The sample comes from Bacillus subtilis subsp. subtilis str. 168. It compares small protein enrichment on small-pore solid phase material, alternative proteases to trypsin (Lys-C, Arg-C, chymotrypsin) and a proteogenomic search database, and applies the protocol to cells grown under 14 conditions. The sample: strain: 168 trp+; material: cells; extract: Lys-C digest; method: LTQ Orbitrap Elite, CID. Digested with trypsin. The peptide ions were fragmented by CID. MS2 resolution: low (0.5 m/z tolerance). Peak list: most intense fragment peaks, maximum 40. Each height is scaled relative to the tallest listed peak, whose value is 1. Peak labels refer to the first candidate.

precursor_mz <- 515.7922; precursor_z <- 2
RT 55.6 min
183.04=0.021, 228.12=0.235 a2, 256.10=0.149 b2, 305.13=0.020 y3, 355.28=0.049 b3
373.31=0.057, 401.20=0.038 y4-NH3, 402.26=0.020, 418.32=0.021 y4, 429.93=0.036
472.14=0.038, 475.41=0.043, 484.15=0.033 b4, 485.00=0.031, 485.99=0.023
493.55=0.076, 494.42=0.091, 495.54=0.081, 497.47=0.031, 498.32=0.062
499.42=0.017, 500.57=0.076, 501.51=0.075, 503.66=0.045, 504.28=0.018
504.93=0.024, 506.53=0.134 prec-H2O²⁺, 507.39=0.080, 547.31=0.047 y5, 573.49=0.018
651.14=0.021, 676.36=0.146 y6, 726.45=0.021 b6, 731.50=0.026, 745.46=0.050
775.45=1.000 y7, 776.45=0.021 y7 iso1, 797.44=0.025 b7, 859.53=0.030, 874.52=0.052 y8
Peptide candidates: {"[Carbamidomethyl]-VVVEEIASK": "leaning"}